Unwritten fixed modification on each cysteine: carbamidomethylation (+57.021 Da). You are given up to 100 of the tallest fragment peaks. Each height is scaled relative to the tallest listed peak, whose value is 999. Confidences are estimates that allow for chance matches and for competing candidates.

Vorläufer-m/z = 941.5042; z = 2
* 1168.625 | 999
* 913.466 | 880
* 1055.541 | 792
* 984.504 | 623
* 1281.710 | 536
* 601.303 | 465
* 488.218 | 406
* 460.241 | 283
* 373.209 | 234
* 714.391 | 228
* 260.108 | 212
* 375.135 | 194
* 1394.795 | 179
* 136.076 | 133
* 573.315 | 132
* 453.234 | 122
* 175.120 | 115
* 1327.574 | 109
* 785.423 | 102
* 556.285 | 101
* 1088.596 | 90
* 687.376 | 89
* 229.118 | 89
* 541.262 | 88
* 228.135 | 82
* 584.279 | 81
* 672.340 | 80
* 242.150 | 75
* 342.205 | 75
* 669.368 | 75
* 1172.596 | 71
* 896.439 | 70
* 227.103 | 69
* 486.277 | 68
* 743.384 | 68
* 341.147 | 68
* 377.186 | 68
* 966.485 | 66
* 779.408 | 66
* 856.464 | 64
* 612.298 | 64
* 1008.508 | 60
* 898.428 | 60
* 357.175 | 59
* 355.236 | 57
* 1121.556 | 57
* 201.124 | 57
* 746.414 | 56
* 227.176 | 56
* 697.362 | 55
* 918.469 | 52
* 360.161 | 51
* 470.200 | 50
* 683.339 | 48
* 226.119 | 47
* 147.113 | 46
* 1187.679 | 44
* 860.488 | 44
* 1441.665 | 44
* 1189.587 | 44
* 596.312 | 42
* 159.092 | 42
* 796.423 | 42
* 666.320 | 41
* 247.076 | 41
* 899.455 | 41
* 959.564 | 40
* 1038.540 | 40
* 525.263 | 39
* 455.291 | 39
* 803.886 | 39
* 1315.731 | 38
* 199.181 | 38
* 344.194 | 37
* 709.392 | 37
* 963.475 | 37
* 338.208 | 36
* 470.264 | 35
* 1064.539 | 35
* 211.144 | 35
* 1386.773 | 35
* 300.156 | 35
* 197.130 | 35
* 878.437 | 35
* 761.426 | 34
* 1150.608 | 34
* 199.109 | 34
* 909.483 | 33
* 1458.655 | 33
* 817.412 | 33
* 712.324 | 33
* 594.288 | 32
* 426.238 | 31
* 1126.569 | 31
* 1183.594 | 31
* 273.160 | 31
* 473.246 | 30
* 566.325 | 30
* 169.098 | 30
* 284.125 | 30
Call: LDMQLIIAAPENISPEK [high]
Theoretical neutral mass: 1880.9918 Da
Precursor error: +1.1 ppm
Share of listed intensity explained: 70%
Residues the ladder does not order: L1-D2, P10-E11, N12-I13, P15-E16
Ions assigned: {"y1": 147.113, "internal AP": 169.098, "internal PE-CO": 199.109, "internal LI-CO": 199.181, "a2": 201.124, "internal PE": 227.103, "internal LI": 227.176, "internal NI": 228.135, "b2": 229.118, "internal QL": 242.150, "internal DM": 247.076, "internal MQ": 260.108, "internal PEN": 341.147, "internal QLI": 355.236, "internal ENI": 357.175, "b3": 360.161, "y3": 373.209, "internal DMQ": 375.135, "y4": 460.241, "internal MQLI": 486.277, "b4": 488.218, "internal PENIS": 541.262, "a5": 573.315, "b5-NH3": 584.279, "b5": 601.303, "y6": 687.376, "b6-NH3": 697.362, "b6": 714.391, "y8-NH3": 896.439, "y8": 913.466, "y9-H2O": 966.485, "y9": 984.504, "y10": 1055.541, "y11-H2O": 1150.608, "y11": 1168.625, "y12": 1281.710, "y13": 1394.795}

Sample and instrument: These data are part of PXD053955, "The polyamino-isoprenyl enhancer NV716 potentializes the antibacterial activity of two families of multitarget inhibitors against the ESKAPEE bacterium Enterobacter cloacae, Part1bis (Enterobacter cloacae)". The sample originates from Enterobacter cloacae. Conditions of this sample: strain: ATCC 23355; material: cell lysate; extract: streptavidin enrichment of click-labelled proteins. The proteins were cleaved with trypsin. Instrument used: Q Exactive Plus. Multiply charged fragments may be listed at their singly charged m/z, since the data were charge-deconvoluted.